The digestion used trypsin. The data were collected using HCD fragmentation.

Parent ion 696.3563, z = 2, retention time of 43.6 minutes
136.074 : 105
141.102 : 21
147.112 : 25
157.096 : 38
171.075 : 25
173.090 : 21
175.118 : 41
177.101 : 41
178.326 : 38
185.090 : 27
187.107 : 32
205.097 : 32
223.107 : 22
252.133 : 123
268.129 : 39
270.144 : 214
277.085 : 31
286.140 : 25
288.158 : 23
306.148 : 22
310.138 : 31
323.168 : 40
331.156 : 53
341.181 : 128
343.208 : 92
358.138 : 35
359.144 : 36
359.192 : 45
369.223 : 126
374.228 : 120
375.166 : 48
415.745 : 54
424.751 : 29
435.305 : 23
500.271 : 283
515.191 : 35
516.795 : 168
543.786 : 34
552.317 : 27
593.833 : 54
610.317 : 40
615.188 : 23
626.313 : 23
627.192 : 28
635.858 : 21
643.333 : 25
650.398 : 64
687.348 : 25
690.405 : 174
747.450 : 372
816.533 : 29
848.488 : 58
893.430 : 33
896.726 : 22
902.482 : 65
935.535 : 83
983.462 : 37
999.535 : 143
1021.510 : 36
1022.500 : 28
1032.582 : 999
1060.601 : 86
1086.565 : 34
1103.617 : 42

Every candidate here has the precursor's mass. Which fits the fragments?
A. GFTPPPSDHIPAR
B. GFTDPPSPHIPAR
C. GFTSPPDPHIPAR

C - GFTSPPDPHIPAR. Match counts for b and y ions: 6 for A, 7 for B and 10 for C.

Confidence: firm
Peak annotations: 175.118 y1 | 177.101 a2 | 205.097 b2 | 268.129 internal-TSP-H2O | 286.140 internal-TSP | 306.148 b3 | 310.138 internal-PPD | 343.208 y3 | 375.166 b4-H2O | 500.271 y9(2+) | 543.786 y10(2+) | 687.348 parent-H2O(2+) | 690.405 y6 | 902.482 y8 | 999.535 y9 | 1086.565 y10